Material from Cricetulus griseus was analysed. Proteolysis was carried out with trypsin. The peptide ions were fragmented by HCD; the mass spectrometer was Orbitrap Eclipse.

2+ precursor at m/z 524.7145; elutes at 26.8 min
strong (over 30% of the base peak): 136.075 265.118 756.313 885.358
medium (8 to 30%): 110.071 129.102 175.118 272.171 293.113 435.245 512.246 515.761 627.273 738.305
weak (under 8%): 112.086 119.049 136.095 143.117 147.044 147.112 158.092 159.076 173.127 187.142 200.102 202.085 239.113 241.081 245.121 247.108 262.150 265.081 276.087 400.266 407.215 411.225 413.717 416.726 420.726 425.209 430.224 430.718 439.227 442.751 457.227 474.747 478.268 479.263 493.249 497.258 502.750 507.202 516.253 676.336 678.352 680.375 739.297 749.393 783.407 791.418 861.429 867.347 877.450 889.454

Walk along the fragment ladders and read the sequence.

The uncharged mass of the precursor at m/z 524.7145 (2+) is 1047.414 Da.

The y ions, taken from the C-terminus, build up from water plus a proton (19.018):
y1 175.118: +156.100 = R
y2 262.150: +87.032 = S
y3 425.209: +163.059 = Y
y4 512.246: +87.037 = S
y5 627.273: +115.027 = D
y6 756.313: +129.040 = E
y7 885.358: +129.045 = E
From the last y ion to the whole peptide (MH+): 163.06 = Y

The peptide assignment is YEEDSYSR, for which the calculated mass is 1047.415 Da.

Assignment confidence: 0.99
Ions assigned:
175.118: y1
262.150: y2
425.209: y3
512.246: y4
627.273: y5
756.313: y6
885.358: y7
293.113: b2
158.092: y1-17
245.121: y2-17
738.305: y6-18
867.347: y7-18
265.118: a2
112.086: imm(R-17)
136.075: imm(Y)